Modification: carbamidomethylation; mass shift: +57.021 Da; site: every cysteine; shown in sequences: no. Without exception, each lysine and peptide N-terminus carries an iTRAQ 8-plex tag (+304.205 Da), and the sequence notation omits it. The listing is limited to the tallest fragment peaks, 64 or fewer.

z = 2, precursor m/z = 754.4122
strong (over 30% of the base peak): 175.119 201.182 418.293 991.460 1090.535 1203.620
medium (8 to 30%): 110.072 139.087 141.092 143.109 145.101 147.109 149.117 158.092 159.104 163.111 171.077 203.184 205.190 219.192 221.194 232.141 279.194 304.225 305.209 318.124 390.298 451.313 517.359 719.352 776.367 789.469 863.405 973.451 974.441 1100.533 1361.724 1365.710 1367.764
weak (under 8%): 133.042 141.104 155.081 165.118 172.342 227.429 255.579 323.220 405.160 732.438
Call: LVQSGPLSSCR
Match confidence: 99%
Modifications: only the fixed ones
Chemical formula: C56[13C]7H110N19[15N]O20S
Theoretical neutral mass: 1506.8131 Da
Precursor mass error: -2.2 ppm
Matched intensity: 45%
Cleavages seen: 6 of 10
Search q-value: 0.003
Observed mass: 1506.810 Da
Order not shown by the fragments: P6-C10
Annotation:
imm(C(cam)): 133.042
internal-GP: 155.081
y1-NH3: 158.092
y1: 175.119
intact tag: 305.209
y2-NH3: 318.124
a1: 390.298
y3-NH3: 405.160
b1: 418.293
b2: 517.359
y6: 719.352
y7: 776.367
b5: 789.469
y8: 863.405
y9-H2O: 973.451
y9-NH3: 974.441
y9: 991.460
y10: 1090.535

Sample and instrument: The sample was obtained from Capra hircus. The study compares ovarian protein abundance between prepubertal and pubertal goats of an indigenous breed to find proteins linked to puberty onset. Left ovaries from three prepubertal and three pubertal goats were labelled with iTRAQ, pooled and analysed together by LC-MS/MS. The sample: strain: Anhui white goat; material: ovary; itraq mix: prepubertal and pubertal ovaries. Peptides were produced with trypsin as the protease. Data were collected on Q Exactive HF.